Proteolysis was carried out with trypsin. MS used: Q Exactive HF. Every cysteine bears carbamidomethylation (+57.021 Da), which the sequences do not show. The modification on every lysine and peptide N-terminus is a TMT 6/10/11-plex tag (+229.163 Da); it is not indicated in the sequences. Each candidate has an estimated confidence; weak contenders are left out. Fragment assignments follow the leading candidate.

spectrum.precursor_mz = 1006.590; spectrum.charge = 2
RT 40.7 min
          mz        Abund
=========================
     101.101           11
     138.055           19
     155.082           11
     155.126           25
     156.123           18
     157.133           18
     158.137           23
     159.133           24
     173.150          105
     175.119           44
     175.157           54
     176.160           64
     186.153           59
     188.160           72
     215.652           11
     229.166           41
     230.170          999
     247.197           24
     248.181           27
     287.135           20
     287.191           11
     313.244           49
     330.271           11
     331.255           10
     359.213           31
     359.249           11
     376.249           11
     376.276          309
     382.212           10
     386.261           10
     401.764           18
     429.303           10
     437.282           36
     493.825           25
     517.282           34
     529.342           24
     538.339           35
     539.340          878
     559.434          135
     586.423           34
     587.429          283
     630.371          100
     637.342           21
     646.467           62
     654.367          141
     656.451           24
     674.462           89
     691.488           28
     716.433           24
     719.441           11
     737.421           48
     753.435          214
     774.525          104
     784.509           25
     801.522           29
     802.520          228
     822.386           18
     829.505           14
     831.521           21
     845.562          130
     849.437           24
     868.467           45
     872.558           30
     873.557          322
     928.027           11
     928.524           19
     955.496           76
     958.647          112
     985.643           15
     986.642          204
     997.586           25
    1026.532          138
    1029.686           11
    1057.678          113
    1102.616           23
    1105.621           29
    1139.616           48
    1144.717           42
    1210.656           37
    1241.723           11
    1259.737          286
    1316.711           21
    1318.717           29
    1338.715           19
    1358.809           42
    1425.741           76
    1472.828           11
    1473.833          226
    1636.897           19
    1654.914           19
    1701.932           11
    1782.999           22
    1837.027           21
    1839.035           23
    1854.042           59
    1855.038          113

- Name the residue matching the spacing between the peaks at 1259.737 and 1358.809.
  Between the peaks lies a gap of 99.072, matching valine (V), for which the residue mass is 99.068.

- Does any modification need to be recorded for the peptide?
  Nope.

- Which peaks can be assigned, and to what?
  * 230.170 = tag ion
* 287.135 = internal-SQA
* 359.249 = y1-NH3
* 376.276 = y1
* 529.342 = b6++
* 539.340 = y2
* 559.434 = a1
* 587.429 = b1
* 630.371 = b8++
* 637.342 = y3-NH3
* 646.467 = a2
* 654.367 = y3
* 656.451 = b2-H2O
* 674.462 = b2
* 737.421 = b10++
* 753.435 = y4
* 774.525 = a3
* 784.509 = b3-H2O
* 802.520 = b3
* 845.562 = a4
* 868.467 = y5
* 873.557 = b4
* 955.496 = y6
* 958.647 = a5
* 986.642 = b5
* 997.586 = p-H2O++
* 1026.532 = y7
* 1029.686 = a6
* 1057.678 = b6
* 1139.616 = y8
* 1144.717 = b7
* 1210.656 = y9
* 1241.723 = b8-H2O
* 1259.737 = b8
* 1338.715 = y10
* 1358.809 = b9
* 1425.741 = y11
* 1473.833 = b10
* 1636.897 = b11

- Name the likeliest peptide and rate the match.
  1. KSQAIASDVDYK (99%)

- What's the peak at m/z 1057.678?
  m/z 1057.678, ion b6, the first 6 residues (KSQAIA), charge 1+.

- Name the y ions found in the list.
  y1, y2, y3, y4, y5, y6, y7, y8, y9, y10 and y11.

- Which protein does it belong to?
  Nebulin (Neb, A0A571BF58), residues 902 to 913.